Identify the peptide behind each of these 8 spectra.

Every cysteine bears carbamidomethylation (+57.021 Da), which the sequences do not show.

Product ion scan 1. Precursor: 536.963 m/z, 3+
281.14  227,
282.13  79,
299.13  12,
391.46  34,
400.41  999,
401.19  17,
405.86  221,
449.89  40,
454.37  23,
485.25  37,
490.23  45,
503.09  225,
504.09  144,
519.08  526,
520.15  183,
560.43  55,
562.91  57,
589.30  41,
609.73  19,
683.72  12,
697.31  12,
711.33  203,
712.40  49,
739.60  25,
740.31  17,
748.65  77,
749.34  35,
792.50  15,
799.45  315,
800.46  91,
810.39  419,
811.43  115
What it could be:
#1 IEEIPEVPLVVEDK (prob. 0.99)
Molecular formula: C73H121N15O25
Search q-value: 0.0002
Interpreted peaks:
  400.41 y7 2+
  405.86 b7 2+
  449.89 y8 2+
  454.37 b8 2+
  485.25 b4
  490.23 y4
  560.43 b10 2+
  562.91 y10 2+
  589.30 y5
  711.33 b6
  712.40 b6 isotope
  748.65 y13 2+
  799.45 y7
  800.46 y7 isotope
  810.39 b7
  811.43 b7 isotope

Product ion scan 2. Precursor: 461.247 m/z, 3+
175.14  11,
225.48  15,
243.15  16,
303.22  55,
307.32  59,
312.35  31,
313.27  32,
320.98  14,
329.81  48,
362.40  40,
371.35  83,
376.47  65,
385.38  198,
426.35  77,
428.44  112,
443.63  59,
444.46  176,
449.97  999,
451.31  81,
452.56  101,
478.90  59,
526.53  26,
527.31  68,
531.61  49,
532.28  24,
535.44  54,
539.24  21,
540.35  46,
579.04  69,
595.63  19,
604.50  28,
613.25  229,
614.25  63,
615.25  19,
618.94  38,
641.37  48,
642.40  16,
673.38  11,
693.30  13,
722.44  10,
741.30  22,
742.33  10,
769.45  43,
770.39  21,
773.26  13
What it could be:
#1 KAILTNQYM(+15.99)QR (prob. 0.99)
Molecular formula: C59H100N18O18S
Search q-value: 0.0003
Interpreted peaks:
  175.14 y1
  303.22 y2
  313.27 b3
  371.35 y5 2+
  385.38 b7 2+
  426.35 b4
  428.44 y6 2+
  449.97 y3
  478.90 y7 2+
  527.31 b5
  535.44 y8 2+
  540.35 b9 2+
  604.50 b10 2+
  613.25 y4
  614.25 y4 isotope
  641.37 b6
  642.40 b6 isotope
  741.30 y5
  742.33 y5 isotope
  769.45 b7
  770.39 b7 isotope

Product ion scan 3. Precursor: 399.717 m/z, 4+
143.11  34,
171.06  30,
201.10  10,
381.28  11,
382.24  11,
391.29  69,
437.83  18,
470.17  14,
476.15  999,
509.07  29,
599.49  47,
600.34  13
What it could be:
#1 AVDLPHM(+15.99)DIEALKK (prob. 0.90)
Molecular formula: C70H118N18O22S
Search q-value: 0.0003
Interpreted peaks:
  143.11 a2
  171.06 b2
  476.15 y12 3+
  509.07 y13 3+
  599.49 y10 2+

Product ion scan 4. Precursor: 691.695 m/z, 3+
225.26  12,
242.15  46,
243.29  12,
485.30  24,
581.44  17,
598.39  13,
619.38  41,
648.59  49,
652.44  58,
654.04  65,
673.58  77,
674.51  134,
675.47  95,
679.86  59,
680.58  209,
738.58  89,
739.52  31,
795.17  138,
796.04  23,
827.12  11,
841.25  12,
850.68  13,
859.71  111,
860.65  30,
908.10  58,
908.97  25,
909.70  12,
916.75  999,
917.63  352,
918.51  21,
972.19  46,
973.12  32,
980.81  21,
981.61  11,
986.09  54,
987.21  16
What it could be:
#1 LQNELENVSSLLEEAEKK (prob. 0.90)
Molecular formula: C88H149N23O34
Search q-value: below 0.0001
Interpreted peaks:
  242.15 b2
  485.30 b4
  738.58 y13 2+
  795.17 y14 2+
  859.71 y15 2+
  916.75 y16 2+
  980.81 y17 2+

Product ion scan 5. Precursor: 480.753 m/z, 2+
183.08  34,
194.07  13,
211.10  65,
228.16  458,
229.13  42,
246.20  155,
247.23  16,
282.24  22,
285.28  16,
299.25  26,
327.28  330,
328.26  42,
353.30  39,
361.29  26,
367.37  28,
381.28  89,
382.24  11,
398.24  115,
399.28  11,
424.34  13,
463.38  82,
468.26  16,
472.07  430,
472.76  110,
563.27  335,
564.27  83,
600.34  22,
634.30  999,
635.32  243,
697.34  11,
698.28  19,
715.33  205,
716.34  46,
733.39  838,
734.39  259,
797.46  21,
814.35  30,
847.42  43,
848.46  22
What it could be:
#1 LNVASDDVK (prob. 0.99)
Molecular formula: C40H69N11O16
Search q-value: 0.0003
Interpreted peaks:
  211.10 b2-NH3
  228.16 b2
  246.20 y2
  282.24 y5 2+
  299.25 a3
  327.28 b3
  361.29 y3
  367.37 y7 2+
  381.28 b4-NH3
  382.24 b4-NH3 isotope
  398.24 b4
  399.28 b4 isotope
  468.26 b5-NH3
  472.07 p-H2O 2+
  563.27 y5
  564.27 y5 isotope
  600.34 b6
  634.30 y6
  635.32 y6 isotope
  697.34 b7-H2O
  698.28 b7-NH3
  715.33 b7
  733.39 y7
  734.39 y7 isotope
  797.46 b8-NH3
  814.35 b8
  847.42 y8
  848.46 y8 isotope

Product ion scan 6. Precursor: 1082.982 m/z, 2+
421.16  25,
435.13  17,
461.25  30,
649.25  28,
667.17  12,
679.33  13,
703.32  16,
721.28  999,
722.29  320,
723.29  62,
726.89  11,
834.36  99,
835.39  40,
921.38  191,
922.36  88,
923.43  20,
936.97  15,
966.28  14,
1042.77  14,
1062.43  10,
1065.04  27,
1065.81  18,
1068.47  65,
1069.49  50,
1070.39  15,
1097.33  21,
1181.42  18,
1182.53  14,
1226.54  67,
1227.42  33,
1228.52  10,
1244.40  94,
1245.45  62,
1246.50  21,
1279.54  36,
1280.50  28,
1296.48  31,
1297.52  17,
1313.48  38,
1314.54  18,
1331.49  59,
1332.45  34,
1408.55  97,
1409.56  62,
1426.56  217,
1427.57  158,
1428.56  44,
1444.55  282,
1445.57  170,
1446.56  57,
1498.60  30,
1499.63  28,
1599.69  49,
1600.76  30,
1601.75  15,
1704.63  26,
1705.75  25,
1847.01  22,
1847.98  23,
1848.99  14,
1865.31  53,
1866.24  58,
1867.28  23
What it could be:
#1 EYCITSDDLFSLPYCPGK (prob. 0.99)
Molecular formula: C96H141N21O32S2
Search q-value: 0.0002
Interpreted peaks:
  461.25 y4
  649.25 b5-H2O
  721.28 y6
  722.29 y6 isotope
  834.36 y7
  835.39 y7 isotope
  921.38 y8
  922.36 y8 isotope
  966.28 b8-H2O
  1068.47 y9
  1097.33 b9
  1226.54 b10-H2O
  1227.42 b10-H2O isotope
  1244.40 b10
  1245.45 b10 isotope
  1279.54 y11-NH3
  1280.50 y11-NH3 isotope
  1296.48 y11
  1297.52 y11 isotope
  1313.48 b11-H2O
  1314.54 b11-H2O isotope
  1331.49 b11
  1332.45 b11 isotope
  1426.56 b12-H2O
  1427.57 b12-H2O isotope
  1444.55 b12
  1445.57 b12 isotope
  1498.60 y13
  1499.63 y13 isotope
  1599.69 y14
  1600.76 y14 isotope
  1704.63 b14
  1705.75 b14 isotope

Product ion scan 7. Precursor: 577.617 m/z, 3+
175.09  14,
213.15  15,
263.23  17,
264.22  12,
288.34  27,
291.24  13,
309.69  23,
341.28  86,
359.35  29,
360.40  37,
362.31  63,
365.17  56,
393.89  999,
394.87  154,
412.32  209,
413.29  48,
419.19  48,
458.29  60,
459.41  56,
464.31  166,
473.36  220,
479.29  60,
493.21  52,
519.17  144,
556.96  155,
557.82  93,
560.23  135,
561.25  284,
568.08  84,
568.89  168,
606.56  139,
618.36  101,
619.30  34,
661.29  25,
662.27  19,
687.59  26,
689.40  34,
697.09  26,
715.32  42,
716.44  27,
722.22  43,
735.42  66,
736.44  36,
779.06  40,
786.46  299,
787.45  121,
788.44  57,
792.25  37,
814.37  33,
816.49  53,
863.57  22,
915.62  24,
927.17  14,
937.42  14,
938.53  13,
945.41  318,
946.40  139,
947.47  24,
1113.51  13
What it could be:
#1 ASDKDDIAEPAVCALR (prob. 0.99)
Molecular formula: C71H119N21O27S
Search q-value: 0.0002
Interpreted peaks:
  175.09 y1
  288.34 y2
  309.69 y5 2+
  341.28 y3-H2O
  359.35 y3
  393.89 y7 2+
  458.29 y8 2+
  464.31 b9-H2O 2+
  473.36 b9 2+
  519.17 y4
  606.56 b12 2+
  618.36 y5
  619.30 y5 isotope
  689.40 y6
  779.06 b15 2+
  786.46 y7
  787.45 y7 isotope
  816.49 b8
  915.62 y8
  945.41 b9
  946.40 b9 isotope
  1113.51 b11

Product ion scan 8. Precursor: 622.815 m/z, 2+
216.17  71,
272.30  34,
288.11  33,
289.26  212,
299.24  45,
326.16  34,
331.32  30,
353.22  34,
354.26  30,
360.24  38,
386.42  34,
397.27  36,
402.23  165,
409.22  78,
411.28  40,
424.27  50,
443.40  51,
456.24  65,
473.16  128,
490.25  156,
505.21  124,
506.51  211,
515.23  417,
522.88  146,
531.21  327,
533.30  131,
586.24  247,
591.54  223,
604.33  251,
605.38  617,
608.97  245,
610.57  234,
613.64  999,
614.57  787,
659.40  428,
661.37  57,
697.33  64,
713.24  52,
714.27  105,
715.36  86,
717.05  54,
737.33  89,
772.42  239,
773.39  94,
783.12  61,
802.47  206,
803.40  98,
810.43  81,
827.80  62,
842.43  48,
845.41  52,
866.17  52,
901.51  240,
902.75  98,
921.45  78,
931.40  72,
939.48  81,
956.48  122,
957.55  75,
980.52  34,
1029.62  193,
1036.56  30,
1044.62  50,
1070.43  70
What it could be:
#1 AEQAEGKGANAAK (prob. 0.95)
Molecular formula: C50H85N17O20
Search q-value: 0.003
Taxon: Xenopus laevis
Interpreted peaks:
  289.26 y3
  456.24 y5-H2O
  522.88 y11 2+
  531.21 y6
  586.24 b6
  613.64 p-H2O 2+
  659.40 y7
  697.33 b7-NH3
  714.27 b7
  842.43 b9
  845.41 y9
  939.48 b10-NH3
  956.48 b10
  957.55 b10 isotope
  1044.62 y11

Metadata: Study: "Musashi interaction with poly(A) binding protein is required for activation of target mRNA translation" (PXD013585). The sample was prepared from Xenopus laevis. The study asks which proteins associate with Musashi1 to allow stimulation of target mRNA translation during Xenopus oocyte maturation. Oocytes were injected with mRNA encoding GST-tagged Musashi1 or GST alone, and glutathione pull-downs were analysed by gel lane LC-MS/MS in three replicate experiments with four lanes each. Digestion: trypsin. Recorded on LTQ Orbitrap Velos. Low-resolution MS/MS; allow 0.5 m/z on fragment masses.